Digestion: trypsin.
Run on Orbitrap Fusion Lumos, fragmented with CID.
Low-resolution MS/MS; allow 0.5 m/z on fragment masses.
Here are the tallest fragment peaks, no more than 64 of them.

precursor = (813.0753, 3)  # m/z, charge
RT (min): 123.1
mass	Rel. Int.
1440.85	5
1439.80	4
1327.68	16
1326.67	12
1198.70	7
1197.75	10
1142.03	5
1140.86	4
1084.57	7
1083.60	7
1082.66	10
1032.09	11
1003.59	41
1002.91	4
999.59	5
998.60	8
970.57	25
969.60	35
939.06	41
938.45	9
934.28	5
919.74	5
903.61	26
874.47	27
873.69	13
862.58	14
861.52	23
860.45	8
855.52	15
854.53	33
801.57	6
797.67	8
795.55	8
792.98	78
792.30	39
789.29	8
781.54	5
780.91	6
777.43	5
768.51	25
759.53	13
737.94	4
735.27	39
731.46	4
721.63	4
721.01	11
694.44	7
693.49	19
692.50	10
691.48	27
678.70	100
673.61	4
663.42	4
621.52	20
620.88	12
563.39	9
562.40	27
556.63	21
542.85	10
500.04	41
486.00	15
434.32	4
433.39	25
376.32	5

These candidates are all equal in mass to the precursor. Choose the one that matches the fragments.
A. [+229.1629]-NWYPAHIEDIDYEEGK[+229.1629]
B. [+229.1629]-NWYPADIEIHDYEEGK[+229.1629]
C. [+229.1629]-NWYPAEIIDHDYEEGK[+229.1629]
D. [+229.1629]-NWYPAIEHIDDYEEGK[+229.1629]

Result: A, [+229.1629]-NWYPAHIEDIDYEEGK[+229.1629].

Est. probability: 99%
Fragment ions:
| m/z | ion |
|---|---|
| 376.32 | y1 |
| 433.39 | y2 |
| 562.40 | y3 |
| 691.48 | y4 |
| 854.53 | y5 |
| 969.60 | y6 |
| 1082.66 | y7 |
| 1197.75 | y8 |
| 1326.67 | y9 |
| 1439.80 | y10 |
| 789.29 | y11^2+ |
| 693.49 | b3 |
| 861.52 | b5 |
| 998.60 | b6 |
| 500.04 | b6^2+ |
| 556.63 | b7^2+ |
| 620.88 | b8^2+ |
| 678.70 | b9^2+ |
| 735.27 | b10^2+ |
| 792.30 | b11^2+ |
| 938.45 | b13^2+ |
| 1002.91 | b14^2+ |
| 434.32 | y2 M+1 |
| 563.39 | y3 M+1 |
| 692.50 | y4 M+1 |
| 694.44 | b3 M+1 |
| 855.52 | y5 M+1 |
| 862.58 | b5 M+1 |
| 970.57 | y6 M+1 |
| 999.59 | b6 M+1 |
| 1083.60 | y7 M+1 |
| 1198.70 | y8 M+1 |